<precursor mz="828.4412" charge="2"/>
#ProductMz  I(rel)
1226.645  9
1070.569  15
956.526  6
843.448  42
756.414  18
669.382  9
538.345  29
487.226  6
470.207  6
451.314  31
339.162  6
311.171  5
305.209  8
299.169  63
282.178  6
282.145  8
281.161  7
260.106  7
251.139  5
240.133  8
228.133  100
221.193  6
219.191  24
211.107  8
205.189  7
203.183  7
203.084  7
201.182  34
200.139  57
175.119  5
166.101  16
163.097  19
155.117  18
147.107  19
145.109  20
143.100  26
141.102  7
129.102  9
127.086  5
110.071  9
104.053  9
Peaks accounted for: 451.31 is y1+ | 538.35 is y2+ | 669.38 is y3+ | 756.41 is y4+ | 843.45 is y5+ | 956.53 is y6+ | 1070.57 is y7+ | 1226.65 is y9+ | 228.13 is b2+ | 299.17 is b3+ | 487.23 is b5+ | 211.11 is b2-NH3+ | 281.16 is b3-H2O+ | 282.15 is b3-NH3+ | 470.21 is b5-NH3+ | 200.14 is a2+ | 203.08 is internal-AM | 260.11 is internal-AMG | 104.05 is immonium M | 305.21 is intact tag
Best match: NLAMGVNLSSMSK[iTRAQ8plex]
Certainty: very strong
Runners-up: none close
Mods: an iTRAQ 8-plex tag on K13; Chemical formula: C62[13C]7H122N19[15N]O22S2; Theoretical neutral mass: 1654.8689 Da; Precursor error: -0.6 ppm; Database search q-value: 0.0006; Source protein: DNA sliding clamp PCNA (K4HRD3); Protein positions: 65-77; Organism: Ctenopharyngodon idella; Observed mass: 1654.868 Da

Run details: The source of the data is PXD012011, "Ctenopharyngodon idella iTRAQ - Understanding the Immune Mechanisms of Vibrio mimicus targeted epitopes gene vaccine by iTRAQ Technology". Sample species: Ctenopharyngodon idella. Protein digestion was performed with trypsin. Instrument: Q Exactive.